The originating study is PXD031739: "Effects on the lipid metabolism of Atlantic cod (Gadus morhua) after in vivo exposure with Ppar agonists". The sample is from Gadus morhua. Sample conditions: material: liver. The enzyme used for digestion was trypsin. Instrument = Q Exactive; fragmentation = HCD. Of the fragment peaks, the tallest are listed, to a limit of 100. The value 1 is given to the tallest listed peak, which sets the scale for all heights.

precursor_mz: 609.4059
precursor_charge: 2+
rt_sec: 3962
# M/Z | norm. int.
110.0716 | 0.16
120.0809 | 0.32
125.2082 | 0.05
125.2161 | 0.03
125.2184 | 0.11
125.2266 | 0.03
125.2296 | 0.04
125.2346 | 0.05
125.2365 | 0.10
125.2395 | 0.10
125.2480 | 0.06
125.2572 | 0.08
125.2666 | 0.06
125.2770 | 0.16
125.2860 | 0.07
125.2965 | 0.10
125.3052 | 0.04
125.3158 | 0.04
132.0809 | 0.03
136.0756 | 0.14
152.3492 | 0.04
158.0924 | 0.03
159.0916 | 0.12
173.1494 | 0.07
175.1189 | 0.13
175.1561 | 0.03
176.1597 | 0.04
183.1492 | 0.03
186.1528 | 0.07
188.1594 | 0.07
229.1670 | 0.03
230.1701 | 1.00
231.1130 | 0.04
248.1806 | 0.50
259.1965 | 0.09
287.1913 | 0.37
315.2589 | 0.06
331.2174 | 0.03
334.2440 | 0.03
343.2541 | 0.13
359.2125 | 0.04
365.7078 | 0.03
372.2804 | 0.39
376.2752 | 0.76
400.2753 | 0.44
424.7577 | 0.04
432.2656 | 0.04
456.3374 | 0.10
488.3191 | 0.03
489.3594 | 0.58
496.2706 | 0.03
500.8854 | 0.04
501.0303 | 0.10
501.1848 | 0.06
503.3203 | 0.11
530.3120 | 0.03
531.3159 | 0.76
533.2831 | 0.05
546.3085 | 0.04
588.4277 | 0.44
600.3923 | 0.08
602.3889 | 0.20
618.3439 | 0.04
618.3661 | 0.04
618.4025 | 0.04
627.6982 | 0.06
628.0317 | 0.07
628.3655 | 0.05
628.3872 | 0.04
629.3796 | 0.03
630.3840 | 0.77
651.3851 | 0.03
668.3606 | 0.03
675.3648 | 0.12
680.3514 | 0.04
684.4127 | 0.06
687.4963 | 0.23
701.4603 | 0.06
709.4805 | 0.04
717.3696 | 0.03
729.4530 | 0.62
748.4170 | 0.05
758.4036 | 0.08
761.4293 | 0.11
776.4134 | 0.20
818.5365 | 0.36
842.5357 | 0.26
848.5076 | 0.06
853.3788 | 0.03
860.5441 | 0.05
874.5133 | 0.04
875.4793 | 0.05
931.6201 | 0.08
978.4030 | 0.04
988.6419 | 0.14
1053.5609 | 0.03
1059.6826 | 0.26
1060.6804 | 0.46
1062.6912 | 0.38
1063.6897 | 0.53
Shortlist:
#1 (tmt)-GIMVVLK(tmt), very high
Theoretical neutral mass: 1216.7983 Da
Precursor error: -0.9 ppm
Backbone bonds with an ion: 6 of 6
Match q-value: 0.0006
From protein: Large ribosomal subunit protein eL28 (rpl28, A0A8C5F8L1)
Organism: Gadus morhua
Neutral mass: 1216.797 Da
Peak identities:
230.1701,intact tag
259.1965,a1
287.1913,b1
372.2804,a2
376.2752,y1
400.2753,b2
489.3594,y2
503.3203,a3
531.3159,b3
588.4277,y3
602.3889,a4
630.3840,b4
687.4963,y4
701.4603,a5
729.4530,b5
818.5365,y5
842.5357,b6
931.6201,y6